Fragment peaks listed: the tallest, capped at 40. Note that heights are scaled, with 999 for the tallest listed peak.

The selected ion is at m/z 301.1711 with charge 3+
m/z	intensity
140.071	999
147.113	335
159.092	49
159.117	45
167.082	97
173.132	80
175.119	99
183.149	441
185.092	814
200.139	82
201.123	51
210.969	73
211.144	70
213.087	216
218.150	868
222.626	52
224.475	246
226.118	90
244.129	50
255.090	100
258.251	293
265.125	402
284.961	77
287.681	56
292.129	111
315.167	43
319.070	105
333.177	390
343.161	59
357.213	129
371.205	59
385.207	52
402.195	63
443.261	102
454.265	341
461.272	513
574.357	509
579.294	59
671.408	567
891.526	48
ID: ETPLKDAK, probability 99%
Mods: none | Chemical formula: C39H68N10O14 | Theoretical neutral mass: 900.4916 Da | Mass error: -0.2 ppm | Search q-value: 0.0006 | Source protein: Microtubule-associated protein 1B (Map1b, P14873) | Taxon: Mus musculus | Precursor neutral mass: 900.491 Da
Interpreted peaks:
147.113  y1
218.150  y2
333.177  y3
461.272  y4
574.357  y5
287.681  y5++
671.408  y6
224.475  y6+++
200.139  y2-H2O
201.123  y2-NH3
315.167  y3-H2O
443.261  y4-H2O
222.626  y4-NH3++
213.087  b2-H2O
183.149  PL-CO internal
211.144  PL internal
244.129  KD internal
357.213  LKD internal
454.265  PLKD internal

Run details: The sample was sourced from Mus musculus. Experimental condition: material: RNA pull-down eluate from differentiated neuronal cell lysate; extract: desthiobiotinylated RNA affinity purification. Protease for the digest: trypsin. Acquisition instrument: Q Exactive HF. The software merged each recognised isotope cluster into one peak at charge 1.